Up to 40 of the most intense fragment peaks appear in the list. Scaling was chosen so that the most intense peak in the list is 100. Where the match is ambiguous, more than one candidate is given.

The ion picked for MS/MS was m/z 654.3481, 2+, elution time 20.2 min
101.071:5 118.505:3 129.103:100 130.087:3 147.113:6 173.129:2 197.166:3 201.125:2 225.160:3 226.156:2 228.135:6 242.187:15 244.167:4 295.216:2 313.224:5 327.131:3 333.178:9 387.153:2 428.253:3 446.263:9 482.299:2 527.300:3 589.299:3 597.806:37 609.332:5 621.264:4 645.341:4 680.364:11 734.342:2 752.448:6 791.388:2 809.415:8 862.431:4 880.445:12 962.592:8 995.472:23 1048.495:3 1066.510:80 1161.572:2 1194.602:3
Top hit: LKADAEAYLGEK - confident
Molecular formula: C58H94N14O20
Mass error: +3.6 ppm
Share of listed intensity explained: 85%
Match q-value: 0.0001
Source protein: Chaperone protein DnaK (dnaK, A0A1M6AB49)
Position in protein: 99-110
Measured neutral mass: 1306.682 Da
Residues the ladder does not order: G10-E11
Annotated peaks:
129.103  y1-18
130.087  y1-17
147.113  y1
225.160  b2-17
242.187  b2
295.216  b3-18
313.224  b3
333.178  y3
387.153  internal-ADAE
428.253  b4
446.263  y4
589.299  y11-17^2
597.806  y11^2
609.332  y5
645.341  prec-18^2
680.364  y6
809.415  y7
862.431  b8
880.445  y8
995.472  y9
1048.495  y10-18
1066.510  y10
1194.602  y11

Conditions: The sample under study is from Desulfofundulus sp. TPOSR. Sample conditions: strain: TPOSR (DSM 110707); genome: GCF_011393055.1; material: cells; treatment: lactate (20 mM) as electron donor; time: mid-exponential phase. Proteolysis was carried out with trypsin. Measured on Orbitrap Exploris 480 (HCD).